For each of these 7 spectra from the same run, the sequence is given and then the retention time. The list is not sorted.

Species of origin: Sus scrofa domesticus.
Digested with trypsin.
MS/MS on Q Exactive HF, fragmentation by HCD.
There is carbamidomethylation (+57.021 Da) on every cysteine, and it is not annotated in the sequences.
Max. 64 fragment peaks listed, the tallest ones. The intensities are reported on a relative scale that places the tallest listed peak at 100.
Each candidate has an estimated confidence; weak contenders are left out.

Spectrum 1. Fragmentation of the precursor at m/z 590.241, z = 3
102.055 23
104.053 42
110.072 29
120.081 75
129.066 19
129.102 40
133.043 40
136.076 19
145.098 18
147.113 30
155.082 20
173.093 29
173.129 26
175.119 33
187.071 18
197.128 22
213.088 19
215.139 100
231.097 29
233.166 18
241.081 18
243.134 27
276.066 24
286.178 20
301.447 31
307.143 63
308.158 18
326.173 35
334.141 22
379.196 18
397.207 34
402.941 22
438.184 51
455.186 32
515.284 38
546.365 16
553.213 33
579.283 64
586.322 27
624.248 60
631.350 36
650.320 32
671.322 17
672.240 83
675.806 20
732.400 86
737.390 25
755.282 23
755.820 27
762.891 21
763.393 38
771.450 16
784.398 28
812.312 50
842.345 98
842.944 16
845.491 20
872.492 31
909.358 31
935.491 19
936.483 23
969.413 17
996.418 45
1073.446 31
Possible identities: {"EECDRLGPGMADMCK": 0.99}
Peaks accounted for: 102.055 (a1), 104.053 (Imm-M), 129.102 (y1-H2O), 133.043 (Imm-C(cam)), 147.113 (y1), 231.097 (a2), 241.081 (b2-H2O), 307.143 (y2), 438.184 (y3), 455.186 (y8++), 553.213 (y4), 624.248 (y5), 672.240 (b5-H2O), 675.806 (y12++), 755.282 (y6), 755.820 (y13++), 812.312 (y7), 842.345 (b7-H2O), 909.358 (y8), 996.418 (b9-H2O)
Elution time: 67.2 minutes

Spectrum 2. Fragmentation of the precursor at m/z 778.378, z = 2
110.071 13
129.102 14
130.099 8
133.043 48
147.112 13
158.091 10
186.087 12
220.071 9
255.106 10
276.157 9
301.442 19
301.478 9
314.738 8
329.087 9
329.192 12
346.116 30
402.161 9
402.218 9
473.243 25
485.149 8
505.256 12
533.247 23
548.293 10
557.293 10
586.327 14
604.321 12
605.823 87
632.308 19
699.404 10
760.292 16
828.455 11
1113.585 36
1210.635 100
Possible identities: {"NACPPTSELLGSPGR": 0.99}
Peaks accounted for: 133.043 (Imm-C(cam)), 158.091 (a2), 186.087 (b2), 329.087 (b3-NH3), 329.192 (y3), 346.116 (b3), 473.243 (y5), 548.293 (y11-H2O++), 557.293 (y11++), 586.327 (y6), 605.823 (y12++), 699.404 (y7), 828.455 (y8), 1113.585 (y11), 1210.635 (y12)
Elution time: 77.3 minutes

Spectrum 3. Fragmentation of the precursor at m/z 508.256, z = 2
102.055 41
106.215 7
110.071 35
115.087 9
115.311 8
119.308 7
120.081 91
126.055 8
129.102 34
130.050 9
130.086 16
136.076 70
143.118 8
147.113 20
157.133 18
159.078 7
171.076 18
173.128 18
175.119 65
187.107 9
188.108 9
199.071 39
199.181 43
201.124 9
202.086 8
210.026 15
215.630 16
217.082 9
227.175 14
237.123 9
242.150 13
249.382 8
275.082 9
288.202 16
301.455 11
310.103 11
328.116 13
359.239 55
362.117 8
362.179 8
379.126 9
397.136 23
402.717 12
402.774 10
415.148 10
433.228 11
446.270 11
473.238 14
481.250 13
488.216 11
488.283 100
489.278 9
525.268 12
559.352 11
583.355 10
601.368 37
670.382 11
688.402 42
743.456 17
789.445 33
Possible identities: {"[-17.0265]-QSESLEALR": 0.99}
Peaks accounted for: 102.055 (Imm-E), 171.076 (a2), 175.119 (y1), 199.071 (b2), 288.202 (y2), 310.103 (b3-H2O), 328.116 (b3), 359.239 (y3), 397.136 (b4-H2O), 415.148 (b4), 488.283 (y4), 583.355 (y5-H2O), 601.368 (y5), 670.382 (y6-H2O), 688.402 (y6)
Elution time: 89.0 minutes

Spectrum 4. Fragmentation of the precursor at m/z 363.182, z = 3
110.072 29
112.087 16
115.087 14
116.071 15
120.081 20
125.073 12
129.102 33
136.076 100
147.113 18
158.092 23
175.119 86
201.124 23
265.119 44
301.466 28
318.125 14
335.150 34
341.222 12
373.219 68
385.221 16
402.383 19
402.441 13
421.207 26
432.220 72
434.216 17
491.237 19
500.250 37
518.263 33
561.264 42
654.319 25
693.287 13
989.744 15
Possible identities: {"DLRDPGVCR": 0.99}
Peaks accounted for: 112.087 (Imm-R-NH3), 158.092 (y1-NH3), 175.119 (y1), 201.124 (a2), 318.125 (y2-NH3), 335.150 (y2), 385.221 (b3), 421.207 (y7-H2O++), 434.216 (y3), 491.237 (y4), 500.250 (b4), 654.319 (b6)
Elution time: 43.4 minutes

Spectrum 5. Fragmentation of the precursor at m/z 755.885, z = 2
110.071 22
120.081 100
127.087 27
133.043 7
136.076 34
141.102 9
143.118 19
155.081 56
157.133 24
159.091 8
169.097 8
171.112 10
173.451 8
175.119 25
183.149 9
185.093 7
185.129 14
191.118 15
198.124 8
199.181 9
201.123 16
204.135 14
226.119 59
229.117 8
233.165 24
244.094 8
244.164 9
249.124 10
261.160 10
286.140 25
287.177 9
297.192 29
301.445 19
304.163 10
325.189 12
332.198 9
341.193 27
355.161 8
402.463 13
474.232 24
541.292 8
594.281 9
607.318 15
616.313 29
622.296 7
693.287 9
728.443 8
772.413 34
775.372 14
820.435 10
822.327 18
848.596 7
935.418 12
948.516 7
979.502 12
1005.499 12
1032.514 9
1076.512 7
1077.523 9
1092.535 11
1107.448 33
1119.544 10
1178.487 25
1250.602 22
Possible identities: {"FLGTSGQNVGDIFR": 0.99}
Peaks accounted for: 120.081 (Imm-F), 175.119 (y1), 233.165 (a2), 261.160 (b2), 286.140 (internal GDI), 607.318 (y5), 820.435 (y7), 1005.499 (y9), 1076.512 (b11), 1077.523 (b11 isotope), 1092.535 (y10), 1250.602 (y12)
Elution time: 110.4 minutes

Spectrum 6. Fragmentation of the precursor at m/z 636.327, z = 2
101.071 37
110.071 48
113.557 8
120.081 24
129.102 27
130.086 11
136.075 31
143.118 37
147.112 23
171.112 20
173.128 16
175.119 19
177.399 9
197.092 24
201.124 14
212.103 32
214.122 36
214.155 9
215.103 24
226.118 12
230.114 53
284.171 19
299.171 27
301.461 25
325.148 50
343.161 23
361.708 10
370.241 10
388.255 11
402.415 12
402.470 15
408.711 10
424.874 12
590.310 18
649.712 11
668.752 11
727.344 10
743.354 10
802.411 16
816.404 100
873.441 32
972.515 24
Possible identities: {"[+42.0106]-ATQIPESDQIK": 0.99}
Peaks accounted for: 101.071 (Imm-Q), 129.102 (y1-H2O), 130.086 (y1-NH3), 147.112 (y1), 197.092 (b2-H2O), 215.103 (b2), 325.148 (b3-H2O), 343.161 (b3), 370.241 (y3-H2O), 388.255 (y3), 408.711 (y7++), 590.310 (y5), 816.404 (y7)
Elution time: 82.9 minutes

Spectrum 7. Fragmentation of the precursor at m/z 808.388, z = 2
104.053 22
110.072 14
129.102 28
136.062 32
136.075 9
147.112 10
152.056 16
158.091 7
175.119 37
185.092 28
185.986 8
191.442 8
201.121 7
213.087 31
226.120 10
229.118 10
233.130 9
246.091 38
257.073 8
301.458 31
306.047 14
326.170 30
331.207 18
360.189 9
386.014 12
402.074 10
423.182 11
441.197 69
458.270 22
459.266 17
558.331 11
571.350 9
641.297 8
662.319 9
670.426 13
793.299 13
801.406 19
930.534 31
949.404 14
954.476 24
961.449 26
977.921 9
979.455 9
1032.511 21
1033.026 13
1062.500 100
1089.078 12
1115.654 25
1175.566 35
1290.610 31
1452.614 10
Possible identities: {"DPLDITCNEVQGVR": 0.99}
Peaks accounted for: 158.091 (y1-NH3), 175.119 (y1), 185.092 (a2), 201.121 (internal LD-CO), 213.087 (b2), 229.118 (internal LD), 326.170 (b3), 331.207 (y3), 423.182 (b4-H2O), 441.197 (b4), 459.266 (y4), 558.331 (y5), 961.449 (y8), 1062.500 (y9), 1290.610 (y11)
Elution time: 95.9 minutes